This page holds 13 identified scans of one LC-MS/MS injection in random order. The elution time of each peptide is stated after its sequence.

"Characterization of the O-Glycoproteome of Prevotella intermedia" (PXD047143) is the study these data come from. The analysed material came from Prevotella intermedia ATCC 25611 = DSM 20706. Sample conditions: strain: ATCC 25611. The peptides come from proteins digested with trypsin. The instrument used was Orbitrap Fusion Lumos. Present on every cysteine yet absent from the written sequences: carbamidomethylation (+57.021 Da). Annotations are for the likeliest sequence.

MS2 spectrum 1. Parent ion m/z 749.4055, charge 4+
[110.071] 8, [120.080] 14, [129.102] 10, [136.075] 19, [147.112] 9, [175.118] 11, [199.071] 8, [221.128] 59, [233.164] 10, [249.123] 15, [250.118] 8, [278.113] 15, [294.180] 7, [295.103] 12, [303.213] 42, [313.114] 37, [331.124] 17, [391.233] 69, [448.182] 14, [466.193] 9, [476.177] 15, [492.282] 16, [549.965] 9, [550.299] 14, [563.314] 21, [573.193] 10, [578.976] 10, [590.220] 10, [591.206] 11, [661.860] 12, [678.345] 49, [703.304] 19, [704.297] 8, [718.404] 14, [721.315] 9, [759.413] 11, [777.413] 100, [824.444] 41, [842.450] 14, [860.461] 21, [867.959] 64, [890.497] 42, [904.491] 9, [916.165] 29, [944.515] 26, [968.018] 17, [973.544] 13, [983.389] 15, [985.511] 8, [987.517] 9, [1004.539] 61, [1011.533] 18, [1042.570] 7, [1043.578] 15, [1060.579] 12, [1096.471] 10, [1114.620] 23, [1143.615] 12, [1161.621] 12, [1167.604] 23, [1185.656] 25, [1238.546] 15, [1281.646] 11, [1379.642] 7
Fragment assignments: {"175.12": "y(1)+ +R", "303.21": "y(2)+ +K", "944.52": "y(8)+", "1043.58": "y(9)+ +V", "1114.62": "y(10)+ +A", "1185.66": "y(11)+ +A", "661.86": "y(12)++ +H", "718.40": "y(13)++ +L", "824.44": "y(15)++ +PD", "549.97": "y(15)+++", "867.96": "y(16)++ +S", "578.98": "y(16)+++", "968.02": "y(18)++ +TV", "1011.53": "y(19)++ +S", "916.17": "y(26)+++", "249.12": "b(2)+ +TF", "759.41": "b(7)+", "860.46": "b(8)+ +T", "973.54": "b(9)+ +L", "1060.58": "b(10)+ +S", "1161.62": "b(11)+ +T", "842.45": "b(8)-H2O+", "1042.57": "b(10)-H2O+", "1143.62": "b(11)-H2O+", "221.13": "a(2)+", "110.07": "imm H", "120.08": "imm F", "550.30": "y(15)+++ 13C"}
Putative peptide: TFGSRPITLSTVSPDLHAAVGENLLDKR - 0.99
Looks chimeric with: ESNYNIVDATPFK (2+, m/z 749.36): y(1)+ 147.11, y(2)+ 294.18, b(3)+ 331.12, y(3)+ 391.23, y(4)+ 492.28, y(5)+ 563.31, y(6)+ 678.35, b(6)+ 721.32, y(7)+ 777.41, y(8)+ 890.50, y(9)+ 1004.54, y(10)+ 1167.60, y(11)+ 1281.65
Recorded at 42.1 min

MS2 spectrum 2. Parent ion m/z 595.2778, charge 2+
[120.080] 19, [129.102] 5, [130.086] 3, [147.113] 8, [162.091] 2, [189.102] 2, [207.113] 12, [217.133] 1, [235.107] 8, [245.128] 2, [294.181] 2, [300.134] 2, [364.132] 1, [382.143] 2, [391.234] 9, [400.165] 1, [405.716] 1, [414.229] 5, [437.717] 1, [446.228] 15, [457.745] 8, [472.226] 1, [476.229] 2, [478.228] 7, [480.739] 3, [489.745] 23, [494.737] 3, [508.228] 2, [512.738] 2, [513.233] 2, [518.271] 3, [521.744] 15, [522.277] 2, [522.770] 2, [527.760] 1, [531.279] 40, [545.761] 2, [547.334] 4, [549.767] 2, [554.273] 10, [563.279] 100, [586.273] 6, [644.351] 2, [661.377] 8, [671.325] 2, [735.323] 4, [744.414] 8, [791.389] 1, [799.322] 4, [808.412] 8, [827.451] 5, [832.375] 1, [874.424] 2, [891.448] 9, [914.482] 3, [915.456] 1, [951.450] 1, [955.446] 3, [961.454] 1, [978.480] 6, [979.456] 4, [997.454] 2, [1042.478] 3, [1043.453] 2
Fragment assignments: {"147.11": "y(1)+ +K", "294.18": "y(2)+ +F", "391.23": "y(3)+ +P", "547.33": "y(4)+ +R", "661.38": "y(5)+ +N", "808.41": "y(6)+ +M[+15.9949]", "955.45": "y(7)+ +M[+15.9949]", "478.23": "y(7)++", "1042.48": "y(8)+ +S", "521.74": "y(8)++", "235.11": "b(2)+ +FS", "382.14": "b(3)+ +M[+15.9949]", "799.32": "b(6)+ +M[+15.9949]NR", "400.17": "b(6)++", "129.10": "y(1)-H2O+", "130.09": "y(1)-NH3+", "644.35": "y(5)-NH3+", "744.41": "y(6)-CH4SO+", "791.39": "y(6)-NH3+", "891.45": "y(7)-CH4SO+", "446.23": "y(7)-CH4SO++", "978.48": "y(8)-CH4SO+", "489.75": "y(8)-CH4SO++", "512.74": "y(8)-H2O++", "513.23": "y(8)-NH3++", "364.13": "b(3)-H2O+", "735.32": "b(6)-CH4SO+", "832.38": "b(7)-CH4SO+", "207.11": "a(2)+", "563.28": "p-CH4SO++", "586.27": "p-H2O++", "120.08": "imm F"}
Putative peptide: FSM[+15.9949]M[+15.9949]NRPFK - 0.99
Recorded at 22.1 min

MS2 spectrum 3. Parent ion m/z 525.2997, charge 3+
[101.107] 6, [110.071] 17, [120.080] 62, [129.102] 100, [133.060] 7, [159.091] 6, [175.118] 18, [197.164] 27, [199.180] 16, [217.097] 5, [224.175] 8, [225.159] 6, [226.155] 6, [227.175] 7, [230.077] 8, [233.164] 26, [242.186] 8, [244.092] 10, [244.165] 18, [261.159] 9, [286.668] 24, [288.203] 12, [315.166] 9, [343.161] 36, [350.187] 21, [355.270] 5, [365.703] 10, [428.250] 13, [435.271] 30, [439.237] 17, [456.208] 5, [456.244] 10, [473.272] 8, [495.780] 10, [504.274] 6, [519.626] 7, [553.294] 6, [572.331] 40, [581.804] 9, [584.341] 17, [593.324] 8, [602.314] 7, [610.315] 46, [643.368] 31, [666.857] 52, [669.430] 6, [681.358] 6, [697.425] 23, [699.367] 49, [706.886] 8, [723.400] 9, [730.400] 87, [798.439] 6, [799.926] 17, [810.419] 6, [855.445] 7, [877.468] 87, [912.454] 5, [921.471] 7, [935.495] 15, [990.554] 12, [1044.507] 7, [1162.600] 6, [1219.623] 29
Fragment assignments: {"175.12": "y(1)+ +R", "288.20": "y(2)+ +L", "435.27": "y(3)+ +F", "572.33": "y(4)+ +H", "286.67": "y(4)++", "643.37": "y(5)+ +A", "730.40": "y(6)+ +S", "365.70": "y(6)++", "877.47": "y(7)+ +F", "439.24": "y(7)++", "990.55": "y(8)+ +I", "495.78": "y(8)++", "553.29": "y(9)++ +D", "1162.60": "y(10)+ +G", "581.80": "y(10)++", "1219.62": "y(11)+ +G", "610.32": "y(11)++", "666.86": "y(12)++ +L", "723.40": "y(13)++ +I", "242.19": "b(2)+ +KI", "355.27": "b(3)+ +L", "584.34": "b(6)+ +GGD", "697.43": "b(7)+ +I", "224.18": "b(2)-H2O+", "225.16": "b(2)-NH3+", "226.16": "b(5)-H2O++", "101.11": "a(1)+", "669.43": "a(7)+", "519.63": "p-NH3+++", "199.18": "IL-CO internal", "227.18": "IL internal", "230.08": "GGD internal", "343.16": "LGGD internal", "110.07": "imm H", "120.08": "imm F"}
Putative peptide: KILGGDIFSAHFLR - 0.99
Looks chimeric with: IFDQWNIHIHVPEGATPK (4+, m/z 526.27): y(2)+ 244.17, b(2)+ 261.16, y(5)+ 473.27, y(6)+ 602.31, y(7)+ 699.37, y(8)+ 798.44, y(9)+ 935.50
Recorded at 41.9 min

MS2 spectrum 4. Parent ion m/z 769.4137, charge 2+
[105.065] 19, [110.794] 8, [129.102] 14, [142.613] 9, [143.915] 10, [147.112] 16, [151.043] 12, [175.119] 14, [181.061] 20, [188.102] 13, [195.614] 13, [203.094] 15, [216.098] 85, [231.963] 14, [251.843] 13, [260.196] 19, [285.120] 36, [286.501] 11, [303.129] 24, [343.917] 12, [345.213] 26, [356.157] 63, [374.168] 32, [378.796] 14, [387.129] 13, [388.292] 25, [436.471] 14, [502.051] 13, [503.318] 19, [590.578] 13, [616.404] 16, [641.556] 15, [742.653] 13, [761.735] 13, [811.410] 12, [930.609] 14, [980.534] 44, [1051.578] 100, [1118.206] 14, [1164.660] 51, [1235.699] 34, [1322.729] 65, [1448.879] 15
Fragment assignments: {"147.11": "y(1)+ +K", "260.20": "y(2)+ +L", "388.29": "y(3)+ +K", "503.32": "y(4)+ +D", "616.40": "y(5)+ +I", "980.53": "y(8)+ +NSY", "1051.58": "y(9)+ +A", "1164.66": "y(10)+ +I", "1235.70": "y(11)+ +A", "1322.73": "y(12)+ +S", "216.10": "b(2)+ +SQ", "303.13": "b(3)+ +S", "374.17": "b(4)+ +A", "129.10": "y(1)-H2O+", "285.12": "b(3)-H2O+", "356.16": "b(4)-H2O+", "188.10": "a(2)+"}
Putative peptide: SQSAIANSYIDKLK - 0.99
Recorded at 33.4 min

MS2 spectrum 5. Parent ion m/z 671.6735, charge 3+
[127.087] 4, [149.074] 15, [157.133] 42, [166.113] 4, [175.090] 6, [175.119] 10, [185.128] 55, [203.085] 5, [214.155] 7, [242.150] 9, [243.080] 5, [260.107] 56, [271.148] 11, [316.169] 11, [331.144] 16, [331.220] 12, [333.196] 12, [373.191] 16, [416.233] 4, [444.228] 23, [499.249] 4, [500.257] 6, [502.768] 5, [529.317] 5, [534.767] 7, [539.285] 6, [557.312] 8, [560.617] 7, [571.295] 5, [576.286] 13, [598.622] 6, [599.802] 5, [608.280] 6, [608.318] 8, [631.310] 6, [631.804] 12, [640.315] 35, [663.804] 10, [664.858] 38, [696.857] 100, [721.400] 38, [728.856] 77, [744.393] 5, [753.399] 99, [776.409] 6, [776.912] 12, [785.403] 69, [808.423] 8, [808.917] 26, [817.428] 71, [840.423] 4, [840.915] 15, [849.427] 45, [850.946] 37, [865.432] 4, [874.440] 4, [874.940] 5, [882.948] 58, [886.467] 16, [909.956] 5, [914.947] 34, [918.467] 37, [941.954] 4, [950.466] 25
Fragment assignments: {"175.12": "y(1)+ +R", "331.22": "y(2)+ +R", "166.11": "y(2)++", "499.25": "y(8)++", "534.77": "y(9)++ +A", "608.28": "y(10)++ +M[+15.9949]", "728.86": "y(12)++ +IQ", "785.40": "y(13)++ +I", "849.43": "y(14)++ +Q", "914.95": "y(15)++ +M", "950.47": "y(16)++ +A", "185.13": "b(2)+ +LA", "316.17": "b(3)+ +M", "444.23": "b(4)+ +Q", "557.31": "b(5)+ +I", "500.26": "y(4)-NH3+", "776.41": "y(6)-NH3+", "502.77": "y(9)-CH4SO++", "576.29": "y(10)-CH4SO++", "663.80": "y(11)-NH3++", "696.86": "y(12)-CH4SO++", "753.40": "y(13)-CH4SO++", "817.43": "y(14)-CH4SO++", "840.42": "y(14)-H2O++", "840.92": "y(14)-NH3++", "882.95": "y(15)-CH4SO++", "918.47": "y(16)-CH4SO++", "941.95": "y(16)-NH3++", "157.13": "a(2)+", "416.23": "a(4)+", "529.32": "a(5)+", "331.14": "AMQ internal", "373.19": "MQI internal"}
Putative peptide: LAMQIIQM[+15.9949]AGM[+15.9949]YLGERR - 0.99
Recorded at 45.8 min

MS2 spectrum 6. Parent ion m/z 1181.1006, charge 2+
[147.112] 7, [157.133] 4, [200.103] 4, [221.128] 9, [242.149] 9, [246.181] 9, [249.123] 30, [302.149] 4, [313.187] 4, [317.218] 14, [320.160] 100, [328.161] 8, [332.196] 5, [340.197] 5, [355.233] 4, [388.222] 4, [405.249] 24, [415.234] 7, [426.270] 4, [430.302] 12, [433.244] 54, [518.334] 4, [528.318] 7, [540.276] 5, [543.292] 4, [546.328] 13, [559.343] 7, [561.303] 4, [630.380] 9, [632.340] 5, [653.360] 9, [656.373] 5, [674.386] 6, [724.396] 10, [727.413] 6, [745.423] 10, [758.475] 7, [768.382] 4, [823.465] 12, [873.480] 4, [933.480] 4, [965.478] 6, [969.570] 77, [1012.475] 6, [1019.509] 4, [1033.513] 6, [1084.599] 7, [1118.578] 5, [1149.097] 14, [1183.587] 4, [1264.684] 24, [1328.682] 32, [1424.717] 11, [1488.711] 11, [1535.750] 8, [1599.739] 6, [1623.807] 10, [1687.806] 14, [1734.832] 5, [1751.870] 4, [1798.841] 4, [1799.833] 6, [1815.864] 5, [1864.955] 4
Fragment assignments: {"147.11": "y(1)+ +K", "246.18": "y(2)+ +V", "317.22": "y(3)+ +A", "430.30": "y(4)+ +I", "559.34": "y(5)+ +E", "630.38": "y(6)+ +A", "758.48": "y(7)+ +K", "969.57": "y(9)+ +PN", "1084.60": "y(10)+ +D", "1328.68": "y(12)+ +PM[+15.9949]", "1488.71": "y(13)+ +C", "1687.81": "y(15)+ +AQ", "1815.86": "y(16)+ +Q", "249.12": "b(2)+ +TF", "320.16": "b(3)+ +A", "433.24": "b(4)+ +I", "546.33": "b(5)+ +I", "674.39": "b(6)+ +Q", "745.42": "b(7)+ +A", "873.48": "b(8)+ +Q", "1033.51": "b(9)+ +C", "1264.68": "y(12)-CH4SO+", "1424.72": "y(13)-CH4SO+", "1599.74": "y(14)-NH3+", "1623.81": "y(15)-CH4SO+", "1751.87": "y(16)-CH4SO+", "1798.84": "y(16)-NH3+", "1864.96": "y(17)-CH4SO+", "302.15": "b(3)-H2O+", "415.23": "b(4)-H2O+", "528.32": "b(5)-H2O+", "656.37": "b(6)-H2O+", "727.41": "b(7)-H2O+", "221.13": "a(2)+", "405.25": "a(4)+", "518.33": "a(5)+", "1149.10": "p-CH4SO++", "200.10": "QA internal", "242.15": "IQ internal", "313.19": "IQA internal", "328.16": "QAQ internal", "332.20": "FAI internal", "340.20": "PNK internal", "355.23": "IIQ internal", "426.27": "AIIQ internal", "540.28": "PNKAE internal", "653.36": "PNKAEI internal", "1799.83": "y(16)-NH3+ 13C"}
Putative peptide: TFAIIQAQCPM[+15.9949]DPNKAEIAVK - 0.99
Recorded at 38.5 min

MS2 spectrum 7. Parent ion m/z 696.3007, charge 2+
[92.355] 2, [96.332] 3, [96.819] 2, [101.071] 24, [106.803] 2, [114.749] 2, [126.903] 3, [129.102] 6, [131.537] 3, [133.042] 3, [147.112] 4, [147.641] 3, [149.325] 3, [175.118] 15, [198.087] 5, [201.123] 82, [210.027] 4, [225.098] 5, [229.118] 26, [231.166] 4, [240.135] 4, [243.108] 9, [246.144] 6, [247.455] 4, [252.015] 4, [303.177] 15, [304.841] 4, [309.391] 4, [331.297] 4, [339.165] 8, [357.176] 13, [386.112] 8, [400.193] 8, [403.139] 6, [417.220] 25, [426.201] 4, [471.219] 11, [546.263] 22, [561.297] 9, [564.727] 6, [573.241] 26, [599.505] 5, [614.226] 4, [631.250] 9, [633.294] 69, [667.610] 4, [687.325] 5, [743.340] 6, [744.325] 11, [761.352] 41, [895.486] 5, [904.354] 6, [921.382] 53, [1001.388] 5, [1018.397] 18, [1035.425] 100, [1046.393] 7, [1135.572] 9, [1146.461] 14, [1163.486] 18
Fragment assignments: {"175.12": "y(1)+ +R", "303.18": "y(2)+ +Q", "417.22": "y(3)+ +N", "546.26": "y(4)+ +E", "633.29": "y(5)+ +S", "761.35": "y(6)+ +Q", "921.38": "y(7)+ +C", "1035.43": "y(8)+ +N", "1163.49": "y(9)+ +Q", "229.12": "b(2)+ +DL", "357.18": "b(3)+ +Q", "471.22": "b(4)+ +N", "631.25": "b(5)+ +C", "400.19": "y(3)-NH3+", "743.34": "y(6)-H2O+", "744.33": "y(6)-NH3+", "904.35": "y(7)-NH3+", "1018.40": "y(8)-NH3+", "1146.46": "y(9)-NH3+", "573.24": "y(9)-H2O++", "339.17": "b(3)-H2O+", "614.23": "b(5)-NH3+", "201.12": "a(2)+", "243.11": "QN internal", "403.14": "QNC internal", "101.07": "imm Q", "133.04": "imm C(cam)"}
Putative peptide: DLQNCQSENQR - 0.99
Recorded at 19.3 min

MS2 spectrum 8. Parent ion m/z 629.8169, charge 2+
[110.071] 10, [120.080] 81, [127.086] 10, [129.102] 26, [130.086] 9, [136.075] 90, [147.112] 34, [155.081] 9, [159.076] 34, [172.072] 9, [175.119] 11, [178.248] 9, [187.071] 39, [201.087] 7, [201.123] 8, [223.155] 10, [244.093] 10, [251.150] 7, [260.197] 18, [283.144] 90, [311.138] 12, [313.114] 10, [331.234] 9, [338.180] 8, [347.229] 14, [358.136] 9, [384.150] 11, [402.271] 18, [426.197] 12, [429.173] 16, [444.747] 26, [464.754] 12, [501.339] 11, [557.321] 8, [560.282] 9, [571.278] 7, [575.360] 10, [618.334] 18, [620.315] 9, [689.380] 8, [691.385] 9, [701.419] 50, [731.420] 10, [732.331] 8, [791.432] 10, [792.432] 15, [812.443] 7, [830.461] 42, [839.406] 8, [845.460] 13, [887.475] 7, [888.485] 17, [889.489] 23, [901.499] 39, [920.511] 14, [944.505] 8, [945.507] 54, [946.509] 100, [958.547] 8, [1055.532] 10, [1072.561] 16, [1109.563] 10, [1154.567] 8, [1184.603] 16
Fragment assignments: {"147.11": "y(1)+ +K", "260.20": "y(2)+ +L", "331.23": "y(3)+ +A", "402.27": "y(4)+ +A", "501.34": "y(5)+ +V", "701.42": "y(7)+ +AE", "830.46": "y(8)+ +E", "901.50": "y(9)+ +A", "1072.56": "y(11)+ +GN", "187.07": "b(2)+ +DA", "244.09": "b(3)+ +G", "358.14": "b(4)+ +N", "429.17": "b(5)+ +A", "129.10": "y(1)-H2O+", "130.09": "y(1)-NH3+", "1055.53": "y(11)-NH3+", "159.08": "a(2)+"}
Putative peptide: DAGNAEAEVAALK - 0.99
Recorded at 35.2 min

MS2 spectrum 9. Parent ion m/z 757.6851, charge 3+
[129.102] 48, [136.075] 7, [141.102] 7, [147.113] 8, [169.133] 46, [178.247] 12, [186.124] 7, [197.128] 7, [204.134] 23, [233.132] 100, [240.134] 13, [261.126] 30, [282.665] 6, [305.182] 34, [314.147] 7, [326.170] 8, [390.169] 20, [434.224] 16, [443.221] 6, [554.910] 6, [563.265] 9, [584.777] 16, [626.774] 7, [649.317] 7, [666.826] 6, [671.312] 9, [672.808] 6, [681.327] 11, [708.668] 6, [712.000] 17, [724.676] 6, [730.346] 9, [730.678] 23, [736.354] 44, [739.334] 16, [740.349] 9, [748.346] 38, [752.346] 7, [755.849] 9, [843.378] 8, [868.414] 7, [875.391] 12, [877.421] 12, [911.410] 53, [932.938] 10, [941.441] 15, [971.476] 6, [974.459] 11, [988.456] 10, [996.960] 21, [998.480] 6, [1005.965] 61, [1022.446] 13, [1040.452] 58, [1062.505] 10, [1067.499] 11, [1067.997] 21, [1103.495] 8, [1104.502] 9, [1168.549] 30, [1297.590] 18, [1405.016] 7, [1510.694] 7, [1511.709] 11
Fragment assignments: {"147.11": "y(1)+ +K", "204.13": "y(2)+ +G", "305.18": "y(3)+ +T", "434.22": "y(4)+ +E", "563.27": "y(5)+ +E", "748.35": "y(7)+ +GQ", "911.41": "y(8)+ +Y", "1040.45": "y(9)+ +E", "1168.55": "y(10)+ +K", "584.78": "y(10)++", "1297.59": "y(11)+ +E", "1510.69": "y(13)+ +NV", "755.85": "y(13)++", "941.44": "y(16)++ +ENK", "1005.97": "y(17)++ +E", "1062.51": "y(18)++ +I", "261.13": "b(2)+ +M[+15.9949]I", "390.17": "b(3)+ +E", "875.39": "b(7)+", "974.46": "b(8)+ +V", "1103.50": "b(9)+ +E", "129.10": "y(1)-H2O+", "186.12": "y(2)-H2O+", "1022.45": "y(9)-H2O+", "868.41": "y(15)-NH3++", "932.94": "y(16)-NH3++", "996.96": "y(17)-H2O++", "197.13": "b(2)-CH4SO+", "326.17": "b(3)-CH4SO+", "233.13": "a(2)+", "736.35": "p-CH4SO+++", "136.08": "imm Y", "1104.50": "b(9)+ 13C", "1511.71": "y(13)+ 13C"}
Putative peptide: M[+15.9949]IEENKNVEKEYGQEETGK - 0.99
Recorded at 22.5 min

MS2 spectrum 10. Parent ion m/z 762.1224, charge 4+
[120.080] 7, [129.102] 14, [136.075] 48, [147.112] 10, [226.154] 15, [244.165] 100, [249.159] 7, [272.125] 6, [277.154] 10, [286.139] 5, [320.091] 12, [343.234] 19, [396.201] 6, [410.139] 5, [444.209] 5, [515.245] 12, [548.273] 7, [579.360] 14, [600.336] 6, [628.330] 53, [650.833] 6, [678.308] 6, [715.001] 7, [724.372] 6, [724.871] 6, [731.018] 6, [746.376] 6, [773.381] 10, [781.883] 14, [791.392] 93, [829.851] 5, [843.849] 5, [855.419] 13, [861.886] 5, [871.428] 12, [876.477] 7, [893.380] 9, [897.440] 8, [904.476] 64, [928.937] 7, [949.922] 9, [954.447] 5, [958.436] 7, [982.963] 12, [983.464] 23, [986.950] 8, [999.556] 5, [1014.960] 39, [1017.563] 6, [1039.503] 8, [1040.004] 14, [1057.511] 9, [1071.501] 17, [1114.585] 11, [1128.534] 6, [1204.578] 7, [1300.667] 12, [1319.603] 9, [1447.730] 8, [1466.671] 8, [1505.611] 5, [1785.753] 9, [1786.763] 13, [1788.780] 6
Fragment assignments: {"147.11": "y(1)+ +K", "244.17": "y(2)+ +P", "343.23": "y(3)+ +V", "579.36": "y(5)+ +HV", "999.56": "y(8)+ +EYK", "1114.59": "y(9)+ +D", "1300.67": "y(10)+ +W", "650.83": "y(10)++", "1447.73": "y(11)+ +F", "724.37": "y(11)++", "781.88": "y(12)++ +D", "855.42": "y(13)++ +F", "928.94": "y(14)++ +M[+15.9949]", "1014.96": "y(16)++ +GD", "1071.50": "y(17)++ +L", "444.21": "b(4)+", "515.25": "b(5)+ +A", "628.33": "b(6)+ +I", "791.39": "b(7)+ +Y", "396.20": "b(7)++", "904.48": "b(8)+ +L", "1017.56": "b(9)+ +L", "129.10": "y(1)-H2O+", "226.15": "y(2)-H2O+", "982.96": "y(16)-CH4SO++", "1039.50": "y(17)-CH4SO++", "773.38": "b(7)-H2O+", "600.34": "a(6)+", "876.48": "a(8)+", "249.16": "IY-CO internal", "272.13": "AEA internal", "277.15": "IY internal", "286.14": "LGD internal", "320.09": "GDM[+15.9949] internal", "410.14": "DM[+15.9949]F internal", "120.08": "imm F", "136.08": "imm Y", "724.87": "y(11)++ 13C", "983.46": "y(16)-CH4SO++ 13C", "1040.00": "y(17)-CH4SO++ 13C"}
Putative peptide: DKAEAIYLLGDM[+15.9949]FDFWDEYKHVVPK - 0.99
Recorded at 52.2 min

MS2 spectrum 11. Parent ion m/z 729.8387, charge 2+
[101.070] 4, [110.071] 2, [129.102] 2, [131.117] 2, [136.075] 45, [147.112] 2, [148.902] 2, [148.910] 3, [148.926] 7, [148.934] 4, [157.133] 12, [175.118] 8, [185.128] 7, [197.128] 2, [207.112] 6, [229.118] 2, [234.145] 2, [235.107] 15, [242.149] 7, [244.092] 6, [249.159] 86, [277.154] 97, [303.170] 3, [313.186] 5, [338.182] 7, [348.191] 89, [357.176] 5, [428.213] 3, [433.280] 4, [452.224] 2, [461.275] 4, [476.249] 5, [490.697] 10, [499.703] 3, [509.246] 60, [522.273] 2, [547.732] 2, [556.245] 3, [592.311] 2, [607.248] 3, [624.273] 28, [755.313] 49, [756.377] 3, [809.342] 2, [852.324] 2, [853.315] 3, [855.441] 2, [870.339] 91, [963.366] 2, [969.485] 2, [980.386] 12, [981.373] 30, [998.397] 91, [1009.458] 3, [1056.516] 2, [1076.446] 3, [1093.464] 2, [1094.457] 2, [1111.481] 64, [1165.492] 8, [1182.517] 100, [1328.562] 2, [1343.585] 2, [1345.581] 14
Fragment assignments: {"175.12": "y(1)+ +R", "338.18": "y(2)+ +Y", "452.22": "y(3)+ +N", "509.25": "y(4)+ +G", "624.27": "y(5)+ +D", "755.31": "y(6)+ +M", "870.34": "y(7)+ +D", "998.40": "y(8)+ +Q", "499.70": "y(8)++", "1111.48": "y(9)+ +L", "556.25": "y(9)++", "1182.52": "y(10)+ +A", "1345.58": "y(11)+ +Y", "277.15": "b(2)+ +IY", "348.19": "b(3)+ +A", "461.28": "b(4)+ +L", "607.25": "y(5)-NH3+", "852.32": "y(7)-H2O+", "853.32": "y(7)-NH3+", "980.39": "y(8)-H2O+", "981.37": "y(8)-NH3+", "490.70": "y(8)-H2O++", "1093.46": "y(9)-H2O+", "1094.46": "y(9)-NH3+", "547.73": "y(9)-NH3++", "1165.49": "y(10)-NH3+", "1328.56": "y(11)-NH3+", "249.16": "a(2)+", "433.28": "a(4)+", "157.13": "AL-CO internal", "185.13": "AL internal", "207.11": "YA-CO internal", "235.11": "YA internal", "242.15": "LQ internal", "244.09": "QD internal", "313.19": "ALQ internal", "357.18": "LQD internal", "428.21": "ALQD internal", "476.25": "YALQ internal", "101.07": "imm Q", "136.08": "imm Y"}
Putative peptide: IYALQDMDGNYR - 0.99
Recorded at 38.4 min

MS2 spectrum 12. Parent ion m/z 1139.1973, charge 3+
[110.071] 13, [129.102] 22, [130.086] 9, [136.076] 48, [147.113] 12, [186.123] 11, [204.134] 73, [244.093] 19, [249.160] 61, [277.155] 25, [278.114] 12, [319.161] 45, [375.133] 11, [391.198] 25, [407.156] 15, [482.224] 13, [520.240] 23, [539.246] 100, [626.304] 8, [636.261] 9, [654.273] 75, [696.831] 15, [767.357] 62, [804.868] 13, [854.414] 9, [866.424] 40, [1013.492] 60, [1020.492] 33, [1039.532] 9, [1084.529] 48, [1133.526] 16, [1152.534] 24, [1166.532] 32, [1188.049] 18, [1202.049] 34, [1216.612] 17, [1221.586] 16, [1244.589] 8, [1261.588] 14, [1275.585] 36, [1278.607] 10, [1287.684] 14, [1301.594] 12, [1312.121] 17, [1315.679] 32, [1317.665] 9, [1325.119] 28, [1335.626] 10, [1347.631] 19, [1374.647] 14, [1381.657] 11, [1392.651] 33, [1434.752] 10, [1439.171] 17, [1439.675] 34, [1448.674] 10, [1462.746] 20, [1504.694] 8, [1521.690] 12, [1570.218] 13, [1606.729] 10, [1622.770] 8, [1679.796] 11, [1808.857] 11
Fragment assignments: {"147.11": "y(1)+ +K", "204.13": "y(2)+ +G", "319.16": "y(3)+ +D", "482.22": "y(4)+ +Y", "539.25": "y(5)+ +G", "654.27": "y(6)+ +D", "767.36": "y(7)+ +I", "866.42": "y(8)+ +V", "1013.49": "y(9)+ +F", "1084.53": "y(10)+ +A", "1221.59": "y(11)+ +H", "1278.61": "y(12)+ +G", "1335.63": "y(13)+ +G", "1392.65": "y(14)+ +G", "696.83": "y(14)++", "1521.69": "y(15)+ +E", "804.87": "y(16)++ +S", "1312.12": "y(25)++", "1347.63": "y(26)++ +A", "1448.67": "y(28)++ +MA", "1570.22": "y(30)++ +NE", "277.16": "b(2)+ +LY", "391.20": "b(3)+ +N", "520.24": "b(4)+ +E", "1020.49": "b(9)+", "1216.61": "b(11)+ +PV", "1315.68": "b(12)+ +V", "1462.75": "b(13)+ +F", "1622.77": "b(14)+ +C", "1679.80": "b(15)+ +G", "1166.53": "b(22)++", "1202.05": "b(23)++ +A", "1275.59": "b(24)++ +F", "1325.12": "b(25)++ +V", "1381.66": "b(26)++ +I", "1439.17": "b(27)++ +D", "1606.73": "b(30)++ +GYD", "129.10": "y(1)-H2O+", "130.09": "y(1)-NH3+", "186.12": "y(2)-H2O+", "636.26": "y(6)-H2O+", "1261.59": "y(12)-NH3+", "1374.65": "y(14)-H2O+", "1439.68": "y(28)-H2O++", "249.16": "a(2)+", "1287.68": "a(12)+", "1434.75": "a(13)+", "1133.53": "p-NH3+++", "244.09": "NE internal", "278.11": "YN internal", "375.13": "NEM internal", "407.16": "YNE internal", "110.07": "imm H", "136.08": "imm Y"}
Putative peptide: LYNEMAAARPVVFCGQSEGGGHAFVIDGYDGK - 0.99
Recorded at 42.3 min

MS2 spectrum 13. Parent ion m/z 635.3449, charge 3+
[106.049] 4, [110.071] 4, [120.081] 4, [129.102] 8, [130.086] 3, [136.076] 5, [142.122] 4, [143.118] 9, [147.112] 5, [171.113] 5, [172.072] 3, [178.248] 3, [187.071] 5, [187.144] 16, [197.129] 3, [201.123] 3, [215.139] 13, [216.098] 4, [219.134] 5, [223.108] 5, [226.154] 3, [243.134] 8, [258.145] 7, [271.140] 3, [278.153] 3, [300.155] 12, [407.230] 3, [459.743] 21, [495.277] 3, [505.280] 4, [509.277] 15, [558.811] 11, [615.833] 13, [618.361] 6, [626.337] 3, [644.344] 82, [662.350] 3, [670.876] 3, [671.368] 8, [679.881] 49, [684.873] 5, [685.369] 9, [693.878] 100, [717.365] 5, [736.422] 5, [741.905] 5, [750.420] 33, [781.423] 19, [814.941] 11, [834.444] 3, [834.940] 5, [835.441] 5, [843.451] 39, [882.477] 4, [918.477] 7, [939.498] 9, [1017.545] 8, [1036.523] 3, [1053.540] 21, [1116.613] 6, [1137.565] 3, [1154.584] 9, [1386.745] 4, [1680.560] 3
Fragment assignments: {"106.05": "y(1)+ +S", "219.13": "y(2)+ +L", "226.15": "b(2)+ +KP", "781.42": "b(7)+", "918.48": "b(8)+ +H", "459.74": "b(8)++", "1017.55": "b(9)+ +V", "509.28": "b(9)++", "1116.61": "b(10)+ +V", "558.81": "b(10)++", "615.83": "b(11)++ +N", "644.34": "b(12)++ +G", "1386.75": "b(13)+ +V", "693.88": "b(13)++", "750.42": "b(14)++ +I", "814.94": "b(15)++ +E", "843.45": "b(16)++ +G", "201.12": "y(2)-H2O+", "258.15": "y(3)-H2O+", "684.87": "b(13)-H2O++", "685.37": "b(13)-NH3++", "741.91": "b(14)-NH3++", "834.44": "b(16)-H2O++", "834.94": "b(16)-NH3++", "143.12": "GL-CO internal", "171.11": "GL internal", "172.07": "NG internal", "187.07": "EG internal", "215.14": "IE-CO internal", "243.13": "IE internal", "271.14": "VNG internal", "300.16": "IEG internal", "110.07": "imm H", "835.44": "b(16)-NH3++ 13C"}
Putative peptide: KPQAENIHVVNGVIEGLS - 0.99
Recorded at 38.1 min